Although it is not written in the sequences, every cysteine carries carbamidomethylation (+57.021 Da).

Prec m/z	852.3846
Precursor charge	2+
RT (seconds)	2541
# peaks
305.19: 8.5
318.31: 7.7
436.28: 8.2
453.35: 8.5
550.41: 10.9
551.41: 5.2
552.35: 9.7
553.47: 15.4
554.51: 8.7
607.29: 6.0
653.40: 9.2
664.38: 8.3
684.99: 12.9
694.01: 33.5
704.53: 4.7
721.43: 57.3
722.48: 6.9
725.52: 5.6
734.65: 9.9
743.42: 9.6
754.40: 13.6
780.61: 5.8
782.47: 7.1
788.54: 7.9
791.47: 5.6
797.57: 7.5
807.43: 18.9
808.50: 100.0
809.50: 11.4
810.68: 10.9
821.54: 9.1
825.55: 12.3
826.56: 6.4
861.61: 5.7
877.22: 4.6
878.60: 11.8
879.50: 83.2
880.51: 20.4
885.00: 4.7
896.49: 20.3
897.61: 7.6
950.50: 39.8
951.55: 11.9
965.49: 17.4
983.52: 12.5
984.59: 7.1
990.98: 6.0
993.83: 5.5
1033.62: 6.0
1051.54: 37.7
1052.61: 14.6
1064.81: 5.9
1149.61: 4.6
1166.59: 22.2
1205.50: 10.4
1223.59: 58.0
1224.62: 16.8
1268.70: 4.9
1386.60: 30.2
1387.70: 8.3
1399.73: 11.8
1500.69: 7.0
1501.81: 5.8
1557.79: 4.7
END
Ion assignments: y3 (305.19), y4 (436.28), y5 (550.41), y6 (664.38), y7 (721.43), y8 (808.50), y9 (879.50), y10 (950.50), y11 (1051.54), y12 (1166.59), y13 (1223.59), y14 (1386.60), y14^2 (694.01), y15^2 (743.42), b3 (318.31), b6 (653.40), b7 (754.40), b8 (825.55), b9 (896.49), b10 (983.52), b13 (1268.70), b14 (1399.73), b15 (1500.69), b16 (1557.79), y7-NH3 (704.53), y8-NH3 (791.47), y9-H2O (861.61), y11-H2O (1033.62), y12-NH3 (1149.61), y13-H2O (1205.50), y14-H2O^2 (684.99), y15-H2O^2 (734.65), b8-H2O (807.43), b10-H2O (965.49), a4 (453.35), y5+i (551.41), y7+i (722.48), y8+i (809.50), b8+i (826.56), y9+i (880.51), b9+i (897.61), y10+i (951.55), b10+i (984.59), y11+i (1052.61), y13+i (1224.62), y14+i (1387.70), b15+i (1501.81)
Top candidate: FAVYGDTAASGNNMTGK, probability 0.99
Chemical formula: C72H110N20O26S
Monoisotopic mass: 1702.7621 Da
Mass error: -4.4 ppm
Matched intensity: 86%
Source protein: Tubulin polymerization promoting protein family member 2 (TPPP2, A0A8V0YA00)
Organism: Gallus gallus
Precursor neutral mass: 1702.755 Da
Stretches of unproven order: F1-A2

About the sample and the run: Material from Gallus gallus was analysed. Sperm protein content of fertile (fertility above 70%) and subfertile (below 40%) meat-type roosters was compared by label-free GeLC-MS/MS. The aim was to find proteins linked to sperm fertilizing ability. Enzyme: trypsin. The mass spectrometer used for acquisition was LTQ Orbitrap Velos. Low-resolution MS/MS; allow 0.5 m/z on fragment masses.